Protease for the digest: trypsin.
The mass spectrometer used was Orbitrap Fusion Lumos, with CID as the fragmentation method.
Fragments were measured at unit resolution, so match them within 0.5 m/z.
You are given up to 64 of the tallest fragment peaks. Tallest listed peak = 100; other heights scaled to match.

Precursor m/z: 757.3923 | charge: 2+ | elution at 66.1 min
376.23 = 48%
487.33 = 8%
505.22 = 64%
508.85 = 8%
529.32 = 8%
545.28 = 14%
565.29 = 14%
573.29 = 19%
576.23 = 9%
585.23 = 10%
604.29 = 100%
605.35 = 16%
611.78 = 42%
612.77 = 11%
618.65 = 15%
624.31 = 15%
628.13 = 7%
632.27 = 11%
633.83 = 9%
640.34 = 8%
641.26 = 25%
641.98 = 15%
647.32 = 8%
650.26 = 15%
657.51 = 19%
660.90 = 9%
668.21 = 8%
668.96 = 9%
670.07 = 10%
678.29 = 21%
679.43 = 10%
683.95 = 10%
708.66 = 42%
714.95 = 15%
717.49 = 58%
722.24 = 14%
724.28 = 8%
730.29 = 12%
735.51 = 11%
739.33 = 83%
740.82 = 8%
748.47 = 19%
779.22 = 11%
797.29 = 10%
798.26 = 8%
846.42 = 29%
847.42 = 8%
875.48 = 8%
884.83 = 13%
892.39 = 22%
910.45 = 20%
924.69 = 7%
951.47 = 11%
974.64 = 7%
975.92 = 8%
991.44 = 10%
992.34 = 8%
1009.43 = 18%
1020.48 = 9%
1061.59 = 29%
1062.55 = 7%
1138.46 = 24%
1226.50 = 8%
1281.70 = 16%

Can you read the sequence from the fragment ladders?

Precursor neutral mass is 1512.770 Da (m/z 757.3923, charge state 2+).

y-ion ladder, read starting at the C-terminus, from H2O plus a proton (19.018):
y1 376.23: +357.21 = K(+229.16)
y2 505.22: +128.99 = E
y3 604.29: +99.07 = V
y4 717.49: +113.20 = L/I
y5 846.42: +128.93 = E
y6 974.64: +128.22 = Q
y7 1061.59: +86.95 = S
y9 1281.70: +220.11 = possibly G + Y
Subtracting the last y ion from MH+: 232.08 = possibly M + T

b ladder as read from the N-terminus, with a proton (1.007) as the base:
b ion 668.21: +667.20 = a stretch that the mass alone does not identify
b ion 797.29: +129.08 = E
b ion 910.45: +113.16 = L/I
b ion 1009.43: +98.98 = V
b ion 1138.46: +129.03 = E
Last b ion to MH+ minus water: 357.31 = K(+229.16)

So far the sequence reads {232.08}{220.11}SQELVEK(+229.16), with masses in place of the unread parts. L is written for L/I.

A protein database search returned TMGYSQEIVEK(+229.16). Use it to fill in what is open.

- TM: calculated 232.088, observed 232.08
- GY: calculated 220.085, observed 220.11
Peptide mass: 1512.770 Da (calculated).

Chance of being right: 99%
Identified fragments:
m/z 604.29: y(3)
m/z 505.22: y(2)
m/z 717.49: y(4)
m/z 376.23: y(1)
m/z 1061.59: y(7)
m/z 846.42: y(5)
m/z 1138.46: b(10)
m/z 892.39: b(8)-H2O
m/z 910.45: b(8)
m/z 748.47: prec-H2O++
m/z 1009.43: b(9)
m/z 1281.70: y(9)
m/z 605.35: y(3) iso1
m/z 650.26: b(6)-H2O
m/z 779.22: b(7)-H2O
m/z 991.44: b(9)-H2O
m/z 797.29: b(7)
m/z 668.21: b(6)
m/z 992.34: b(9)-H2O iso1
m/z 640.34: a(6)
m/z 487.33: y(2)-H2O
m/z 847.42: y(5) iso1
m/z 974.64: y(6)
m/z 1062.55: y(7) iso1